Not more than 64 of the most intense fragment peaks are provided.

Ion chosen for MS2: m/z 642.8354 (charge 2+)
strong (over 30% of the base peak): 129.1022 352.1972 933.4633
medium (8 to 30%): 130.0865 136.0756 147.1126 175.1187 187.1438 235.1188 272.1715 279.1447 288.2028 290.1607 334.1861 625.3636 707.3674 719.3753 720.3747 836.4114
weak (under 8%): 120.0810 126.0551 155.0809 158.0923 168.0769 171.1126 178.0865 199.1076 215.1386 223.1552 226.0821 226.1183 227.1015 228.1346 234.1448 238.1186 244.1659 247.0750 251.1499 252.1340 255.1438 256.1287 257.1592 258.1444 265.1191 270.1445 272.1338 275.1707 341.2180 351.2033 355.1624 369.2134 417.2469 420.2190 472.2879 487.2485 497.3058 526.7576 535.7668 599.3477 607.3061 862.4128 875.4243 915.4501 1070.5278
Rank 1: TIHPESSISASR [fairly confident, 90%]
Modified residues: none
Error: +7.2 ppm
Backbone bonds with an ion: 6 of 11
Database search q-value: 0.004
Protein's organism: Mus musculus
Observed mass: 1283.656 Da
Residues whose order the peaks leave open: T1-I2, S6-I8, S9-S11
Fragment assignments: 158.0923 [y1-NH3]; 175.1187 [y1]; 187.1438 [a2]; 199.1076 [internal-PE-CO]; 215.1386 [b2]; 223.1552 [internal-IH-CO]; 227.1015 [internal-PE]; 235.1188 [internal-HP]; 251.1499 [internal-IH]; 334.1861 [b3-H2O]; 352.1972 [b3]; 420.2190 [y4]; 526.7576 [y10-H2O++]; 535.7668 [y10++]; 707.3674 [y7]; 836.4114 [y8]; 915.4501 [y9-H2O]; 933.4633 [y9]; 1070.5278 [y10]

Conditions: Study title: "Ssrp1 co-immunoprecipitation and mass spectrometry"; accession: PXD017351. The analysed material came from Mus musculus. Experimental condition: strain: E14 embryonic stem cells; material: cells; treatment: bait: 3HA-Ssrp1; extract: anti-HA immunoprecipitation. The sample was digested using trypsin. Note that the data were acquired on Q Exactive with HCD fragmentation.